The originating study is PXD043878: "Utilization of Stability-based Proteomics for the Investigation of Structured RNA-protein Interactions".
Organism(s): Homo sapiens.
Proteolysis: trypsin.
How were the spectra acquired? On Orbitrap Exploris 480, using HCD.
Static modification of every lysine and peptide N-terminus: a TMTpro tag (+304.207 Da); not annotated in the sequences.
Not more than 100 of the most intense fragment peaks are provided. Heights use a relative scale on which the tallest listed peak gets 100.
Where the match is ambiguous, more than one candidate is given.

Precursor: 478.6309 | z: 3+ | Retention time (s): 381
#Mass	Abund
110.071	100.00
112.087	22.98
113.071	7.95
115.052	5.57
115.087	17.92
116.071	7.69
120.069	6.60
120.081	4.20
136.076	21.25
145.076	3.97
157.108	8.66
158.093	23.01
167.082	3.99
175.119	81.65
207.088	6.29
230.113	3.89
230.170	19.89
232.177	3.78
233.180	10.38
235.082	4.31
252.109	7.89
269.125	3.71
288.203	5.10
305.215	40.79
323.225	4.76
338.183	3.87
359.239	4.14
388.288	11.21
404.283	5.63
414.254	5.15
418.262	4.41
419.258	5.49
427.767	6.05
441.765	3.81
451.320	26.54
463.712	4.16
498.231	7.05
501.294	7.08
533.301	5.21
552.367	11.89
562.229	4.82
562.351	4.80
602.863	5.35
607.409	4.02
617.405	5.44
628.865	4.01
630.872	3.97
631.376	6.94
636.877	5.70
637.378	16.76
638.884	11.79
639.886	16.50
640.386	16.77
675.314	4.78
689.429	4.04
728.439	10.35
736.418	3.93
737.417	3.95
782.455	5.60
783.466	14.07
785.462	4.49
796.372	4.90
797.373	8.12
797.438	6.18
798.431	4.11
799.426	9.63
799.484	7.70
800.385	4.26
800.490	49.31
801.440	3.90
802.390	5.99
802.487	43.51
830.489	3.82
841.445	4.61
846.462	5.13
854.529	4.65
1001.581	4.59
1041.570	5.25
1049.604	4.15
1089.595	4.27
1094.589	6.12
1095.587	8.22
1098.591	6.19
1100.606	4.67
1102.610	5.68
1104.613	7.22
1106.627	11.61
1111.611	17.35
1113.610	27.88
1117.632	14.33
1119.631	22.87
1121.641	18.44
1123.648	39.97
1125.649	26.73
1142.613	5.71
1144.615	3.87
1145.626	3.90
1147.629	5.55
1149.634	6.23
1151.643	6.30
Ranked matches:
1. VRGQHTK (0.95)
Mods: only the fixed ones; Molecular formula: C50[13C]14H110N16[15N]4O16; Calculated monoisotopic mass: 1432.8760 Da; Precursor error: -3.6 ppm; Matched intensity: 21%; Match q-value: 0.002; Source protein: Small ribosomal subunit protein uS13 (RPS18, P62269); Position in protein: 131-137
Peak assignments:
110.071,Imm-H
112.087,Imm-R-NH3
305.215,whole tag
404.283,b1
441.765,b5 2+
451.320,y1
552.367,y2
617.405,b3
689.429,y3
728.439,b4-NH3